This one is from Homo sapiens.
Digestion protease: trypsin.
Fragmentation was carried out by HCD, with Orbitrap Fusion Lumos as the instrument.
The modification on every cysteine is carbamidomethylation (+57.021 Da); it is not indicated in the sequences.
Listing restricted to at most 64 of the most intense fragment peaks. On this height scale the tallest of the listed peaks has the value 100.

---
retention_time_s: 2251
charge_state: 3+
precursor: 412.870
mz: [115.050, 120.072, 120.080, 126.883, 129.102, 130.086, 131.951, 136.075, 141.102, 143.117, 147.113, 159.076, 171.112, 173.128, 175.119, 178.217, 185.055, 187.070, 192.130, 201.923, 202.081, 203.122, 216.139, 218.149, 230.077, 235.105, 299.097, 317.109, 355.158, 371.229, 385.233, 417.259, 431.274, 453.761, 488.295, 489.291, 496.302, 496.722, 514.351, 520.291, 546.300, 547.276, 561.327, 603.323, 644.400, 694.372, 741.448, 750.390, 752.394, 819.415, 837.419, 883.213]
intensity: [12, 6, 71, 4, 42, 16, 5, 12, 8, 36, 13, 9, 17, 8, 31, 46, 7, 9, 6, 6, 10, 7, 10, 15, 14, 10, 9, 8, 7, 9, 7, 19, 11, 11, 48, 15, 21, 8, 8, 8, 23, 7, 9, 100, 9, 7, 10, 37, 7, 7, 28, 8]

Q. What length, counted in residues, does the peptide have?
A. Its length is 10 residues.

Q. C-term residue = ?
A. R = arginine.

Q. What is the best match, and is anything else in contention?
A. {"VADNSFDAK(+114.04)R": "almost certain"}

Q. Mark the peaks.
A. {"120.08": "imm(F)", "143.12": "a2", "159.08": "internal AD-CO", "171.11": "b2", "175.12": "y1", "187.07": "internal AD", "202.08": "internal NS", "230.08": "internal DN", "299.10": "internal DNS-H2O", "317.11": "internal DNS", "417.26": "y2", "488.30": "y3", "603.32": "y4", "750.39": "y5", "819.42": "y6-H2O", "837.42": "y6"}

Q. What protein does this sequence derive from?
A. Nucleolar and coiled-body phosphoprotein 1 (NOLC1, Q14978), residues 639 to 648.